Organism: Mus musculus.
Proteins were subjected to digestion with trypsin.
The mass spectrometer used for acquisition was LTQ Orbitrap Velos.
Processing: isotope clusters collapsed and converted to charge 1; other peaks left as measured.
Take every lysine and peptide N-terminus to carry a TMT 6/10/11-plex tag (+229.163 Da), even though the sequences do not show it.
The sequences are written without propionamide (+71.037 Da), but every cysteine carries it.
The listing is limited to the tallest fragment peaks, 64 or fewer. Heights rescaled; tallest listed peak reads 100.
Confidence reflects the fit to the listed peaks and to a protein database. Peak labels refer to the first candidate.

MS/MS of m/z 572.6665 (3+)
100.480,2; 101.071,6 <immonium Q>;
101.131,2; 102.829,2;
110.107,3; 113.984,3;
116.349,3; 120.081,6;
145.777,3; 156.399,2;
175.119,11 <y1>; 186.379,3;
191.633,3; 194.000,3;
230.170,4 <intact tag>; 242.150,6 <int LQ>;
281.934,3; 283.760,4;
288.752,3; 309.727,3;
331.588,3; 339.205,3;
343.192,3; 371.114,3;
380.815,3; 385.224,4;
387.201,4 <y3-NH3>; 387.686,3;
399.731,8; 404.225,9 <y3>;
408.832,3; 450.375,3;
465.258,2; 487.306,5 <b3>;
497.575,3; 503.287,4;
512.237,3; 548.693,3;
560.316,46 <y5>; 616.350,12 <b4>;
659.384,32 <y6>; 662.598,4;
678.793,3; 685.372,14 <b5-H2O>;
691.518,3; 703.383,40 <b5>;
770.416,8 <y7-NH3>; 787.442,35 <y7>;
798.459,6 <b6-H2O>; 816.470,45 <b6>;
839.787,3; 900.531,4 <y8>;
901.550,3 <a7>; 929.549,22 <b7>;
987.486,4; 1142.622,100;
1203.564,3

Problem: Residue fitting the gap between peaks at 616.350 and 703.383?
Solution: A residue mass of 87.032, that of serine (S), matches the observed gap of 87.033.

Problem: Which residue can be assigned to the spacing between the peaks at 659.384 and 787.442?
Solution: The residue matching the gap of 128.058 is glutamine (Q), residue mass 128.059.

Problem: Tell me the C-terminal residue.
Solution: Arginine, i.e. R.

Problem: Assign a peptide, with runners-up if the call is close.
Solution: SVAESLLQVGVTQR, probability 0.99

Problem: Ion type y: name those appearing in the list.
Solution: y1, y3, y5, y6, y7 and y8.

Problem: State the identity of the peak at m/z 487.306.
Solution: The ion at m/z 487.306 is b3, corresponding to the first 3 residues (SVA), charge 1+.

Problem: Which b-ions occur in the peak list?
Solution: b3, b4, b5, b6 and b7.